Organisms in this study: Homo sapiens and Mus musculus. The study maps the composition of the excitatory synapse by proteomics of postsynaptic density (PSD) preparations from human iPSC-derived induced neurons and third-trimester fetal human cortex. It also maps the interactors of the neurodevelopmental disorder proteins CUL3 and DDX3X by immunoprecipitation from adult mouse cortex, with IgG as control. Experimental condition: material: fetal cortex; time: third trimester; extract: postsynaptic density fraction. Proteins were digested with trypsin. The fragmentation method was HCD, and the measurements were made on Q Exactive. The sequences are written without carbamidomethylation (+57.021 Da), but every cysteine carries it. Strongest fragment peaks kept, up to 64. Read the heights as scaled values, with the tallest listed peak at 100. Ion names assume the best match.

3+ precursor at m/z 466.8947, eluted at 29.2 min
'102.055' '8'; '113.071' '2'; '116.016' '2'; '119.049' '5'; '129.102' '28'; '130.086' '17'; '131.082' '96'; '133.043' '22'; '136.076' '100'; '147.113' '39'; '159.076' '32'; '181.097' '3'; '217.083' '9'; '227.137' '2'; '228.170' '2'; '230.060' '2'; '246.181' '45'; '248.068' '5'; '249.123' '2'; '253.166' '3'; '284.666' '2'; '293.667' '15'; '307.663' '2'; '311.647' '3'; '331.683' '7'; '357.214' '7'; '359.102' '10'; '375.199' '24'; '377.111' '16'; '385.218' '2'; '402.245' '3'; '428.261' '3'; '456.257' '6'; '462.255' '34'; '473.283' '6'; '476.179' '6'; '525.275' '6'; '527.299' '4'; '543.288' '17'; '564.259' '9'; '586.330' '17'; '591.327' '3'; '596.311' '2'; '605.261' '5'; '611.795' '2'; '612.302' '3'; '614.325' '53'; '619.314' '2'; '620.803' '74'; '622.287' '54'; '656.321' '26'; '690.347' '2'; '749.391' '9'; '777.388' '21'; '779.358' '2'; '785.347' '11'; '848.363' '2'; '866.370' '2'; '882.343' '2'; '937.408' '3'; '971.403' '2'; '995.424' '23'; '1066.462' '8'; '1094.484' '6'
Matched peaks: 102.055: Imm-E, 129.102: y1-H2O, 130.086: y1-NH3, 131.082: a2, 133.043: Imm-C(cam), 136.076: Imm-Y, 147.113: y1, 159.076: b2, 217.083: int(SE), 228.170: y2-H2O, 230.060: int(CS-H2O), 246.181: y2, 248.068: int(CS), 307.663: b6(2+), 311.647: y5(2+), 357.214: y3-H2O, 359.102: int(CSE-H2O), 377.111: int(CSE), 385.218: int(LRD), 428.261: b4, 456.257: int(ALRD), 462.255: y4, 476.179: int(CSEV), 525.275: b5-H2O, 543.288: b5, 564.259: y9(2+), 586.330: a6, 596.311: b6-H2O, 605.261: y5-NH3, 611.795: y10-H2O(2+), 612.302: y10-H2O(2+) isotope, 614.325: b6, 620.803: y10(2+), 622.287: y5, 656.321: y11(2+), 749.391: a7, 777.388: b7, 785.347: y6
Likeliest peptide: SALRDAYCSEVK
Estimated confidence: very high, 99%
Competing matches: none found
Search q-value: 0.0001
Organism: Homo sapiens
Neutral mass: 1397.662 Da